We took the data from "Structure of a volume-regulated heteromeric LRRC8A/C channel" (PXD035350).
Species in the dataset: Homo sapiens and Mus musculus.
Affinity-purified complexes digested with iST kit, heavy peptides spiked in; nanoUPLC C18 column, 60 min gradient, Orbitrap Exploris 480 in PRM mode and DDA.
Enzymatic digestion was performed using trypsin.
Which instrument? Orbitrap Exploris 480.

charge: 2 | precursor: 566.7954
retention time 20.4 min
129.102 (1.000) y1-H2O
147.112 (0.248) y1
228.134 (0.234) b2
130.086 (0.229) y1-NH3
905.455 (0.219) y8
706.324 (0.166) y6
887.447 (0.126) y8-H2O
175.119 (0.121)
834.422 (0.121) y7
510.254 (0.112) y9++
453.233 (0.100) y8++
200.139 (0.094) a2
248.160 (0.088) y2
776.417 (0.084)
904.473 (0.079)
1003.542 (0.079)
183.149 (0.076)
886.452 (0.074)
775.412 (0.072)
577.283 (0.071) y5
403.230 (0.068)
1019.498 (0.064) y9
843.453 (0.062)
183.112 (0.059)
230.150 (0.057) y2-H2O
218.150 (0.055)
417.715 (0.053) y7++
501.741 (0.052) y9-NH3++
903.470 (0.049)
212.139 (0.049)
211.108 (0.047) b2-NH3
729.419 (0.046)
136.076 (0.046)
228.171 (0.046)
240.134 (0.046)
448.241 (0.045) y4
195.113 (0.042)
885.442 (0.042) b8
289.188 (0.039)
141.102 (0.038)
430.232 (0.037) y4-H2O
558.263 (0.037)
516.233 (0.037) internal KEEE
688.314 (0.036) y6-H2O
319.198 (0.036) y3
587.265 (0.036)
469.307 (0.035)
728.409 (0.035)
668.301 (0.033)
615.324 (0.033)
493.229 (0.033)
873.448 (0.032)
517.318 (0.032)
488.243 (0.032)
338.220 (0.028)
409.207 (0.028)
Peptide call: LNAKEEEATK - confident, 99%
Modified residues: none; Elemental formula: C47H81N13O19; Theoretical neutral mass: 1131.5772 Da; Error: -0.8 ppm; Protein: HAUS augmin-like complex subunit 3 (HAUS3, Q68CZ6); Measured neutral mass: 1131.576 Da